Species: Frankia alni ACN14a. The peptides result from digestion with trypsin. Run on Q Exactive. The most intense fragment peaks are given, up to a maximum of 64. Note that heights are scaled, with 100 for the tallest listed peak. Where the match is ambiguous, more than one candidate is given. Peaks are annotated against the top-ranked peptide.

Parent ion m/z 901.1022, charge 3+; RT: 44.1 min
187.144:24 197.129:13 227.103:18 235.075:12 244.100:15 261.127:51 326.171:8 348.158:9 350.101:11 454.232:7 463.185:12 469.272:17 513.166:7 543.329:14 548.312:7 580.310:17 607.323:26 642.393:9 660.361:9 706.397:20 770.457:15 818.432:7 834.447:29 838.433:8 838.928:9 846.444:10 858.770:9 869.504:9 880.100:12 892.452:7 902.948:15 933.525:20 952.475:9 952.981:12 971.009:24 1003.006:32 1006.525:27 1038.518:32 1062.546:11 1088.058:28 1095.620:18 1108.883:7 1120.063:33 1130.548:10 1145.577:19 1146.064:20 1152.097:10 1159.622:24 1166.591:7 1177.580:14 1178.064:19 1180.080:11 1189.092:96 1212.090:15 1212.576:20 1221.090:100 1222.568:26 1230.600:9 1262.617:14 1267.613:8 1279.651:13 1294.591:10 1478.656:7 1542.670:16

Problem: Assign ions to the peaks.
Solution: 607.323: y5 | 706.397: y6 +V | 834.447: y7 +Q | 933.525: y8 +V | 1062.546: y9 +E | 1159.622: y10 +P | 580.310: y10++ | 838.433: y15++ | 902.948: y16++ +E | 952.475: y17++ +V | 1003.006: y18++ +T | 1038.518: y19++ +A | 1120.063: y20++ +Y | 1177.580: y21++ +D | 1221.090: y22++ +S | 1294.591: y23++ +M[+15.9949] | 261.127: b2 +IM[+15.9949] | 348.158: b3 +S | 463.185: b4 +D | 1542.670: b14 | 543.329: y5-CH4SO | 642.393: y6-CH4SO | 770.457: y7-CH4SO | 1095.620: y10-CH4SO | 548.312: y10-CH4SO++ | 971.009: y18-CH4SO++ | 1006.525: y19-CH4SO++ | 1088.058: y20-CH4SO++ | 1145.577: y21-CH4SO++ | 1189.092: y22-CH4SO++ | 1212.090: y22-H2O++ | 1212.576: y22-NH3++ | 197.129: b2-CH4SO | 227.103: internal-PE | 235.075: internal-M[+15.9949]S | 326.171: internal-PEV | 350.101: internal-M[+15.9949]SD | 454.232: internal-PEVQ | 513.166: internal-M[+15.9949]SDY | 838.928: y15++ M+1 | 952.981: y17++ M+1

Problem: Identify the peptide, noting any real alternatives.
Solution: IM[+15.9949]SDYATVERDTGSPEVQVAM[+15.9949]LTR
Assignment confidence: 99%

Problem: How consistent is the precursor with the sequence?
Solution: Calculated m/z: 901.0984; error: +4.2 ppm.

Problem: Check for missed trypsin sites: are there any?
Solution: Total missed: 1 (after R10).

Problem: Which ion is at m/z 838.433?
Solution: m/z 838.433 represents y15++, namely the last 15 residues (RDTGSPEVQVAMLTR), charge 2+.